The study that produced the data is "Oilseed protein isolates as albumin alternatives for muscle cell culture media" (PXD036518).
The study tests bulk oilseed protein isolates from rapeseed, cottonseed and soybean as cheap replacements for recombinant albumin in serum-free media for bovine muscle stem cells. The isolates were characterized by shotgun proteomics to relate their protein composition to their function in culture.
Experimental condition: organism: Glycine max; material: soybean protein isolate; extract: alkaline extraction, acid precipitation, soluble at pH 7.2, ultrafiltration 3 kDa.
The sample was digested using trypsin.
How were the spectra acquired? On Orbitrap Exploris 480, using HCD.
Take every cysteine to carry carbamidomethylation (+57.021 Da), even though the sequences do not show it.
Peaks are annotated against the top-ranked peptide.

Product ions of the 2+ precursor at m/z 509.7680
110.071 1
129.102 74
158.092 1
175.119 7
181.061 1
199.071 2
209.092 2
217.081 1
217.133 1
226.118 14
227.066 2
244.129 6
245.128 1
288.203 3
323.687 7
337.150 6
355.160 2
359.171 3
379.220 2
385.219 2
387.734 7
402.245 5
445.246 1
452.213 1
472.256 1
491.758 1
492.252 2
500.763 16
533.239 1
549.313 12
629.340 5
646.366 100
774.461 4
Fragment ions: y1+ +R at 175.12, y2+ +L at 288.20, y3+ +N at 402.25, y4+ +F at 549.31, y5+ +P at 646.37, y5++ at 323.69, y6+ +K at 774.46, y6++ at 387.73, y7++ +D at 445.25, y1-NH3+ at 158.09, y3-NH3+ at 385.22, y5-NH3+ at 629.34, y6-NH3++ at 379.22, b2-H2O+ at 227.07, b3-H2O+ at 355.16, b4-H2O+ at 452.21, a2+ at 217.08, prec-H2O++ at 500.76, int(PF-CO) at 217.13, int(DK) at 244.13, int(PF) at 245.13, int(PFN) at 359.17, int(PFNL) at 472.26
Possible sequences:
* EDKPFNLR - confident, 99%
PTMs: none
Elemental formula: C45H71N13O14
Precursor error: -2.8 ppm
Bonds covered: 7 of 7
Precursor neutral mass: 1017.521 Da
Peptide ends: one end was not made by the enzyme
Order not fixed by the main ion series: none